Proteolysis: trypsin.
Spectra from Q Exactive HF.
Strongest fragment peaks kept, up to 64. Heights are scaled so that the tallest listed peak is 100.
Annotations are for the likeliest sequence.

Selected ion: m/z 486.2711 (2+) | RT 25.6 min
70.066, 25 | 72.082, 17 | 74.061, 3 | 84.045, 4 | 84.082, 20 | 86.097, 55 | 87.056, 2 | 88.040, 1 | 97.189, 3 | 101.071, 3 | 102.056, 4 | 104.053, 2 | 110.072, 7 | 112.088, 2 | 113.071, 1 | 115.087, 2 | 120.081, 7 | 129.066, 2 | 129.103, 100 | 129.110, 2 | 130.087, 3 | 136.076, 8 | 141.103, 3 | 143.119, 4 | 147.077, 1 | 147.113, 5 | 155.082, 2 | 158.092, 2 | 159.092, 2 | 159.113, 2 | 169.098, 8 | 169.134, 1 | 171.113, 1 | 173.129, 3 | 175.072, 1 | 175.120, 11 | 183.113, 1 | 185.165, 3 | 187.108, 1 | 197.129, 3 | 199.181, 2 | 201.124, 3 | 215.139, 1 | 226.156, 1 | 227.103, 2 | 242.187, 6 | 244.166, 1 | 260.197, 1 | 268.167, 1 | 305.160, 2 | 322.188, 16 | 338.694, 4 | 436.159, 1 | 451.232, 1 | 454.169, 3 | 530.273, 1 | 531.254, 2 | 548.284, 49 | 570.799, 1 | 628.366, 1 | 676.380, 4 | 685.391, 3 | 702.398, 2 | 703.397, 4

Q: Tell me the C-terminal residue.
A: Arginine (R)

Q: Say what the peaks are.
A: 70.066 (immonium P) | 84.045 (a1) | 84.082 (immonium K-NH3) | 86.097 (immonium L/I) | 101.071 (immonium Q) | 102.056 (immonium E) | 112.088 (immonium R-NH3) | 120.081 (immonium F) | 155.082 (a2) | 158.092 (y1-NH3) | 175.120 (y1) | 226.156 (int. KP) | 227.103 (int. PE) | 242.187 (int. LK) | 268.167 (a3) | 305.160 (y2-NH3) | 322.188 (y2) | 338.694 (y5^2) | 451.232 (y3) | 530.273 (y4-H2O) | 531.254 (y4-NH3) | 548.284 (y4) | 676.380 (y5)

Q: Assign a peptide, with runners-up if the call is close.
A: (pyro)-QALKPEFR, near certain, 98%

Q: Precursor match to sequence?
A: The theoretical m/z is 486.2691, which gives an error of +4.1 ppm.